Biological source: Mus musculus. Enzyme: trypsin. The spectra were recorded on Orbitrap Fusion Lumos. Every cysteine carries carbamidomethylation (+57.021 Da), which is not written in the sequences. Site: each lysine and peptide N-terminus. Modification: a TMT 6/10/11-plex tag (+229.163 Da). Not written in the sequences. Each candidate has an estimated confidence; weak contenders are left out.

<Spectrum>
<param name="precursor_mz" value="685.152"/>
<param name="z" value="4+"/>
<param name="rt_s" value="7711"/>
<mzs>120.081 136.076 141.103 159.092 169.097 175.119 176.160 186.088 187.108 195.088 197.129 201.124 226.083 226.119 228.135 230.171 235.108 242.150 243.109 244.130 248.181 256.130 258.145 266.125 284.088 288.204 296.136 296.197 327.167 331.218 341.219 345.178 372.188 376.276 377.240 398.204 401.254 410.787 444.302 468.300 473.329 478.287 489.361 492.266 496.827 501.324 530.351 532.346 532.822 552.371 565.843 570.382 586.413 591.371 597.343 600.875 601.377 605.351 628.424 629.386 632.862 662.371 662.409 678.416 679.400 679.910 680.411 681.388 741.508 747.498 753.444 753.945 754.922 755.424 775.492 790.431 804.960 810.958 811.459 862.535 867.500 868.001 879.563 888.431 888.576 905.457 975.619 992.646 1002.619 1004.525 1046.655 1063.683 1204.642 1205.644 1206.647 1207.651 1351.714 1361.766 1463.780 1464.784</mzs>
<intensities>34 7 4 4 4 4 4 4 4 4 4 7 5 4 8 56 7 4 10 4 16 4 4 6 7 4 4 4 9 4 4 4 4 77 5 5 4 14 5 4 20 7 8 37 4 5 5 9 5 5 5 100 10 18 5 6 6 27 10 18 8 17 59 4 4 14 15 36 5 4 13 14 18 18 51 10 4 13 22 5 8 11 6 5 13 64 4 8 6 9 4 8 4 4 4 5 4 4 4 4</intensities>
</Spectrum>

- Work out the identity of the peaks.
  376.276 = y1+ +K; 410.787 = y3++ +SK; 468.300 = y4++ +D; 532.822 = y5++ +E; 597.343 = y6++ +E; 632.862 = y7++ +A; 1361.766 = y8+ +P; 681.388 = y8++; 754.922 = y9++ +F; 331.218 = b1+ +T; 478.287 = b2+ +F; 591.371 = b3+ +L; 662.409 = b4+ +A; 775.492 = b5+ +L; 888.576 = b6+ +I; 1002.619 = b7+ +N; 747.498 = a5+; 341.219 = LIN internal; 120.081 = Imm-F; 230.171 = tag ion; 755.424 = y9++ isotope

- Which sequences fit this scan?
  TFLALINQVFPAEEDSKK 99%

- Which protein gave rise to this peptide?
  Unconventional myosin-VI (Myo6, Q64331), residues 40 to 57.

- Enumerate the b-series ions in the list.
  b1, b2, b3, b4, b5, b6 and b7.

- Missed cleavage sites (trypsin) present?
  After K17; 1 in total.

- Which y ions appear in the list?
  y1, y3, y4, y5, y6, y7, y8 and y9.